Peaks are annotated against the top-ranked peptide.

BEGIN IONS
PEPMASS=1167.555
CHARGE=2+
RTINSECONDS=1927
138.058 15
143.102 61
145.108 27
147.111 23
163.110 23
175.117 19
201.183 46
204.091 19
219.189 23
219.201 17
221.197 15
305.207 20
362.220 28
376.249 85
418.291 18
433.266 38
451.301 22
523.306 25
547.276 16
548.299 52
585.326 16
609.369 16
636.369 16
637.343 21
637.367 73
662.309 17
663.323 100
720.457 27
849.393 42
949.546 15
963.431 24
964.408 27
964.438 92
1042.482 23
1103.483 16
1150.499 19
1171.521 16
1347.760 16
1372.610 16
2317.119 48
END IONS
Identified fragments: y1 +R = 175.117; y9 = 1042.482; y10 +E = 1171.521; y15²⁺ = 849.393; b1 +(itraq8)-A = 376.249; b2 +F = 523.306; b3 +N = 637.367; a3 = 609.369
Best match: (itraq8)-AFNPTQAEETYSMVTANR, probable
Molecular formula: C93[13C]7H156N27[15N]O34S
Matched intensity: 24%
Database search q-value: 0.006
Neutral mass: 2333.095 Da
Stretches of unproven order: P4-E8, T10-N17

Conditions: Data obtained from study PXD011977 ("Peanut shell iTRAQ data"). This one is from Arachis hypogaea. Sample conditions: run type: fraction series; material: shell; extract: high-pH reversed-phase peptide fraction; itraq channels: mixed treatment conditions. Protease: trypsin. Spectra from TripleTOF 5600.